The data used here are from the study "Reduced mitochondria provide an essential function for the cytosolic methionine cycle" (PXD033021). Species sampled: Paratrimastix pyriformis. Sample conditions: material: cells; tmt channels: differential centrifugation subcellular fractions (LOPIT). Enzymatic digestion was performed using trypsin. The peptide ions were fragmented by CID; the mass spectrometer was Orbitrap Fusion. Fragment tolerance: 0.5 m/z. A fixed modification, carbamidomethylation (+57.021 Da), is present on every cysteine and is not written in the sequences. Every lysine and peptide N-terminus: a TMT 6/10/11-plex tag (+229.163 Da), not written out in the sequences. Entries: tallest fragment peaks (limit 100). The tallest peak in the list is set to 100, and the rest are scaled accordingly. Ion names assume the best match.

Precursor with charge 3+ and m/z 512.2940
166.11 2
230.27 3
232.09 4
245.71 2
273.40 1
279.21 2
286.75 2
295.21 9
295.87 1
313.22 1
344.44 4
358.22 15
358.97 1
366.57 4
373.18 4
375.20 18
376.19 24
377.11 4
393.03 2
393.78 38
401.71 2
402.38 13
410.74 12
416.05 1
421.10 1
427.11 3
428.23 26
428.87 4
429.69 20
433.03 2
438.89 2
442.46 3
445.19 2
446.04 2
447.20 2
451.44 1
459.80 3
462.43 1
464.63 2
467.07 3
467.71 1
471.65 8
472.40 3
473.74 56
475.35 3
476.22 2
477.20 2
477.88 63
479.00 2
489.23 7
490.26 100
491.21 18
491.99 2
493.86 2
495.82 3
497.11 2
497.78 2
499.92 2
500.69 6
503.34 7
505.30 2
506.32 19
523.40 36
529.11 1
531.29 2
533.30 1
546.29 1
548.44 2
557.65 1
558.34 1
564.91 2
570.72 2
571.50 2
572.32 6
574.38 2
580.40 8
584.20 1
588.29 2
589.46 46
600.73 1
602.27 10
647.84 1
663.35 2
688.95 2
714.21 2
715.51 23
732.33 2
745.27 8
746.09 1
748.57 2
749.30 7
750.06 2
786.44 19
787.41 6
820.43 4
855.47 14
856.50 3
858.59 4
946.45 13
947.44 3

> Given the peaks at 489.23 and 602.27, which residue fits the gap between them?
Gap: 113.04 | Match: leucine or isoleucine (L/I) | Residue mass: 113.08

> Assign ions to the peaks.
376.19  y_1
490.26  y_2
589.46  y_3
295.21  y_3++
749.30  y_4
375.20  y_4++
820.43  y_5
410.74  y_5++
489.23  b_3
602.27  b_4
715.51  b_5
786.44  b_6
393.78  b_6++
946.45  b_7
473.74  b_7++
523.40  b_8++
580.40  b_9++
572.32  y_3-NH3
732.33  y_4-NH3
358.22  b_5++ or y_1-H2O
402.38  y_5-NH3++ or b_2
506.32  precursor-H2O+++
377.11  y_1 M+1
491.21  y_2 M+1
787.41  b_6 M+1
947.44  b_7 M+1

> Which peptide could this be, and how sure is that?
* DGSLLACVNK, 0.99

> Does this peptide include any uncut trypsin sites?
Zero missed sites.

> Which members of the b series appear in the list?
b3, b4, b5, b6, b7, b8 and b9.

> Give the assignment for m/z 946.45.
At m/z 946.45 the ion is b_7, which denotes the first 7 residues (DGSLLAC), charge 1+.

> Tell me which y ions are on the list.
y1, y2, y3, y4 and y5.